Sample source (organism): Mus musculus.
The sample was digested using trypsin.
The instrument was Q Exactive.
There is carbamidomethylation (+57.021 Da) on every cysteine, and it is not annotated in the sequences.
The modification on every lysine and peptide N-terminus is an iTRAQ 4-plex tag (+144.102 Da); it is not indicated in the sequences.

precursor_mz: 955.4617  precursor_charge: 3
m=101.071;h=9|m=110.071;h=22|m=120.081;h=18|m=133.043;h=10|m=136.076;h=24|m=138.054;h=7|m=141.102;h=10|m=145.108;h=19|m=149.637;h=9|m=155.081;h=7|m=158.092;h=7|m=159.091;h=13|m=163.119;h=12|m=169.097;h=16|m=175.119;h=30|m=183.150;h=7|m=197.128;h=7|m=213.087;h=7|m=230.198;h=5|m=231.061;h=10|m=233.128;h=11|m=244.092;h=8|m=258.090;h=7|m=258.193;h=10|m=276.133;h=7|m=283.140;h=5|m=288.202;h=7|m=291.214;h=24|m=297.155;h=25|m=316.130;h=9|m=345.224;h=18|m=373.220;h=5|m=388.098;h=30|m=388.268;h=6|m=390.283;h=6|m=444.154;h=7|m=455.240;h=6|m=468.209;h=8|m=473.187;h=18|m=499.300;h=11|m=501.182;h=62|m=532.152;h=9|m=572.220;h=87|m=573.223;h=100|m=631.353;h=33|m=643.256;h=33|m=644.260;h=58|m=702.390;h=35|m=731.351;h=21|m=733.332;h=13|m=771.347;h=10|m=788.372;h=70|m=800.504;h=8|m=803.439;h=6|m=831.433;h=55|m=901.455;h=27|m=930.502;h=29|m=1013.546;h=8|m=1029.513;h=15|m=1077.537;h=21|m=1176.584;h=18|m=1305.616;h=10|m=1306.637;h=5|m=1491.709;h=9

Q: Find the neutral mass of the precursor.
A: 2863.363 Da, which is the difference m/z − 1.00728 multiplied by 3.

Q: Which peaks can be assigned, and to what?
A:
* 788.372 = y7
* 831.433 = b7
* 702.390 = b6
* 631.353 = b5
* 175.119 = y1
* 930.502 = b8
* 901.455 = y8
* 297.155 = internal PAQ
* 731.351 = y6
* 1077.537 = b9
* 145.108 = cleaved tag
* 1176.584 = y10
* 345.224 = y3
* 120.081 = imm. F
* 1029.513 = y9
* 159.091 = imm. W
* 499.300 = b4-H2O
* 1305.616 = y11
* 258.193 = b1
* 133.043 = imm. C(cam)
* 771.347 = y7-NH3
* 1491.709 = y12
* 101.071 = imm. Q
* 316.130 = internal M[Oxidation]PA
* 158.092 = y1-NH3
* 288.202 = y2
* 444.154 = internal GPCE
* 388.268 = a3
* 803.439 = a7
* 230.198 = a1

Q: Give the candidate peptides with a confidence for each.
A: ITGTNAEVM[Oxidation]PAQWEFQIGPCEGIR
How sure: secure